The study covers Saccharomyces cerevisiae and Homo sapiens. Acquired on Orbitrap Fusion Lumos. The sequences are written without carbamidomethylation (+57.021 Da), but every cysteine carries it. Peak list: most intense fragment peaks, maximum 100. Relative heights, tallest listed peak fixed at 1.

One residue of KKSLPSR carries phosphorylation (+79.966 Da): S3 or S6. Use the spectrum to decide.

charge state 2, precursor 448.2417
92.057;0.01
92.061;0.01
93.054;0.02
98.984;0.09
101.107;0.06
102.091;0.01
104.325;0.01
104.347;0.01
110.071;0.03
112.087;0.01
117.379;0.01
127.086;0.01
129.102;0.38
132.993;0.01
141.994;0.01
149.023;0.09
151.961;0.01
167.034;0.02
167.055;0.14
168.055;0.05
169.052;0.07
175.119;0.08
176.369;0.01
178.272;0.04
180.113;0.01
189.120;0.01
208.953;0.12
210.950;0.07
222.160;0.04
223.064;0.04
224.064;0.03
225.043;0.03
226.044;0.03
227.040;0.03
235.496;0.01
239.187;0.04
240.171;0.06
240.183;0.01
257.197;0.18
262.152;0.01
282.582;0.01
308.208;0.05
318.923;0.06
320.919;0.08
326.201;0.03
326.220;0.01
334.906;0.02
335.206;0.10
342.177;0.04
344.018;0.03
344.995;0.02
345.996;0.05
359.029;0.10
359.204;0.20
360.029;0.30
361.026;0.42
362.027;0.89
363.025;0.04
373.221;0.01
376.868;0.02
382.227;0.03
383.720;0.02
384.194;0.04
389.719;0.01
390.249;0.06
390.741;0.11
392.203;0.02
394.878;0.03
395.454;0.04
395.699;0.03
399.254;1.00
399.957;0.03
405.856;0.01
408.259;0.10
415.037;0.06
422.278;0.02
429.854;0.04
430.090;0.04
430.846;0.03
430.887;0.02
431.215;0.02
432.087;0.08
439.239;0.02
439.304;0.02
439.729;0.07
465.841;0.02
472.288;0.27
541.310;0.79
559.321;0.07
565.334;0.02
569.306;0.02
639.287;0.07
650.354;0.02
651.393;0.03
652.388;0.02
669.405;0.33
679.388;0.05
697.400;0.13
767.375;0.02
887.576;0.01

S3 carries the modification: KKS[+79.9663]LPSR. For y2 at 262.152, y3 at 359.204 and y4 at 472.288, S3 gives a match and placement on S6 gives none.

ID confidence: 99%
What each peak is:
a1 101.107
imm. R-NH3 112.087
y1 175.119
b2-H2O 239.187
b2-NH3 240.171
b2 257.197
y2 262.152
b3-H3PO4 326.220
y6-H3PO4 2+ 335.206
y3-NH3 342.177
y3 359.204
y6 2+ 384.194
precursor-H3PO4 2+ 399.254
precursor-H2O 2+ 439.239
b4-H3PO4 439.304
precursor-NH3 2+ 439.729
y4 472.288
y5-H3PO4 541.310
y5 639.287
y6-H3PO4 669.405
y6 767.375